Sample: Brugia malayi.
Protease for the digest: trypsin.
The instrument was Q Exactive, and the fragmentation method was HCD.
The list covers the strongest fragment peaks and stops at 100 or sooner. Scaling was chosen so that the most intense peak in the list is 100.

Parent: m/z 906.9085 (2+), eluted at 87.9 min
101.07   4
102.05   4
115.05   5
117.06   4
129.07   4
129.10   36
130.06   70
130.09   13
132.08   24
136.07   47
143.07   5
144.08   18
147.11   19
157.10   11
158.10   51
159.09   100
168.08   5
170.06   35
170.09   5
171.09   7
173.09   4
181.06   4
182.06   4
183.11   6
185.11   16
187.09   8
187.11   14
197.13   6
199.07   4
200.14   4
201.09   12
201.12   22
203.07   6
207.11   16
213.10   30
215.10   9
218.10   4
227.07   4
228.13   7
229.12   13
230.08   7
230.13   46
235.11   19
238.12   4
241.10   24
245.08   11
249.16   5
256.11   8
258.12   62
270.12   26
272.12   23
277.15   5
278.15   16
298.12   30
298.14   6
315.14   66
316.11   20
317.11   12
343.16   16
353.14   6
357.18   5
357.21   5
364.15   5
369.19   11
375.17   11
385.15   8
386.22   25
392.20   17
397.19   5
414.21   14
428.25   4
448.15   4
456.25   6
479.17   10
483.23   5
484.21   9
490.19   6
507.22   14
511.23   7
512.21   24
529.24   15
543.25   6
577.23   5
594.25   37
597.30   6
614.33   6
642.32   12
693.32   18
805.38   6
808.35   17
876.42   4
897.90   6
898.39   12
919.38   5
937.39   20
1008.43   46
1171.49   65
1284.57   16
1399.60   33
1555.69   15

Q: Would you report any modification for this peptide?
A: Nope.

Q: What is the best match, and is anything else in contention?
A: WAGVDIYAEDVSDNMK [almost certain, 99%]

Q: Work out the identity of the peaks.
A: AG-CO internal at 101.07, imm E at 102.05, AG internal at 129.07, y1-H2O at 129.10, y1-NH3 at 130.09, imm Y at 136.07, y1 at 147.11, GV internal at 157.10, imm W at 159.09, AE-CO internal at 173.09, VS internal at 187.11, AE internal at 201.09, DI-CO internal at 201.12, SD internal at 203.07, YA-CO internal at 207.11, VD internal at 215.10, ED-H2O internal at 227.07, AGV internal at 228.13, DI internal at 229.12, DN internal at 230.08, a2 at 230.13, YA internal at 235.11, ED internal at 245.08, IY-CO internal at 249.16, b2 at 258.12, GVD internal at 272.12, IY internal at 277.15, y2 at 278.15, b3 at 315.14, AED internal at 316.11, SDN internal at 317.11, AGVD internal at 343.16, YAE internal at 364.15, y3-NH3 at 375.17, a4 at 386.22, y3 at 392.20, b4 at 414.21, SDNM internal at 448.15, YAED internal at 479.17, y4-NH3 at 490.19, y4 at 507.22, b5-H2O at 511.23, b5 at 529.24, y5-NH3 at 577.23, y5 at 594.25, a6 at 614.33, b6 at 642.32, y6 at 693.32, b7 at 805.38, y7 at 808.35, b8 at 876.42, precursor-H2O++ at 897.90, precursor-NH3++ at 898.39, y8-H2O at 919.38, y8 at 937.39, y9 at 1008.43, y10 at 1171.49, y11 at 1284.57, y12 at 1399.60, y14 at 1555.69

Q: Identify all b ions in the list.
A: b2, b3, b4, b5, b6, b7 and b8.

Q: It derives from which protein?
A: T-complex protein 1 subunit eta (Bm1_22985, A0A8L7SQF4), residues 472 to 487 (shared; other genes: 1).

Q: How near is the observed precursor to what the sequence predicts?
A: Expected m/z 906.9091; deviation -0.6 ppm.